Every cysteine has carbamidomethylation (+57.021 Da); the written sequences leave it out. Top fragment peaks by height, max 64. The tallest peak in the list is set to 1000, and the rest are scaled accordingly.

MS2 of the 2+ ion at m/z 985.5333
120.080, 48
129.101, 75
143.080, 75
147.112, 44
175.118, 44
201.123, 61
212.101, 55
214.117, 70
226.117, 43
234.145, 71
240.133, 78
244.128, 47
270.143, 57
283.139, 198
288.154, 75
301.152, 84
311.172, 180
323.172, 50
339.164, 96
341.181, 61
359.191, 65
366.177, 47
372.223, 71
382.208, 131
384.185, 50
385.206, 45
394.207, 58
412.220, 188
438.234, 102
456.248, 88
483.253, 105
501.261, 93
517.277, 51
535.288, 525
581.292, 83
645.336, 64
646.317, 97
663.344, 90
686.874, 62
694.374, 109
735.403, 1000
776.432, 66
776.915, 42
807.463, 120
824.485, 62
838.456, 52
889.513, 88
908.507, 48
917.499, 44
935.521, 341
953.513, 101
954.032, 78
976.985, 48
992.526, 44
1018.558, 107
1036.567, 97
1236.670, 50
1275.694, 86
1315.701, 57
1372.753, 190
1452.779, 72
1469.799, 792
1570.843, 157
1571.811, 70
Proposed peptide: AAASVTPPGSLELLQPGFSK - very strong
Modified residues: none
Calculated mass: 1969.0520 Da
Precursor error: +0.0 ppm
Intensity explained: 69%
Bond coverage: 15 of 19
Precursor neutral mass: 1969.052 Da
Annotated peaks:
120.080, 48 imm(F)
129.101, 75 y1-H2O
143.080, 75 b2
147.112, 44 y1
175.118, 44 ?
201.123, 61 int VT
212.101, 55 ?
214.117, 70 b3
226.117, 43 int QP
234.145, 71 y2
240.133, 78 ?
244.128, 47 ?
270.143, 57 int SVT-H2O
283.139, 198 b4-H2O
288.154, 75 int SVT
301.152, 84 b4
311.172, 180 ?
323.172, 50 ?
339.164, 96 int PPGS
341.181, 61 ?
359.191, 65 int ASVT
366.177, 47 ?
372.223, 71 ?
382.208, 131 b5-H2O
384.185, 50 ?
385.206, 45 int SVTP
394.207, 58 ?
412.220, 188 ?
438.234, 102 y4
456.248, 88 ?
483.253, 105 b6-H2O
501.261, 93 b6
517.277, 51 y5-H2O
535.288, 525 y5
581.292, 83 int PPGSLE
645.336, 64 y6-H2O
646.317, 97 y6-NH3
663.344, 90 y6
686.874, 62 y13++
694.374, 109 ?
735.403, 1000 y14++
776.432, 66 y7
776.915, 42 y15-H2O++
807.463, 120 ?
824.485, 62 ?
838.456, 52 ?
889.513, 88 y8
908.507, 48 ?
917.499, 44 ?
935.521, 341 ?
953.513, 101 ?
954.032, 78 ?
976.985, 48 ?
992.526, 44 ?
1018.558, 107 y9
1036.567, 97 ?
1236.670, 50 ?
1275.694, 86 y12
1315.701, 57 ?
1372.753, 190 y13
1452.779, 72 y14-NH3
1469.799, 792 y14
1570.843, 157 y15
1571.811, 70 ?

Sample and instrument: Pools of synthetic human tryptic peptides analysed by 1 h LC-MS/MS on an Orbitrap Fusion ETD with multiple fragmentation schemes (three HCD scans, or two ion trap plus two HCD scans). Recorded for this sample: run type: standard. Peptides were fragmented with HCD. Origin: chemical peptide synthesis.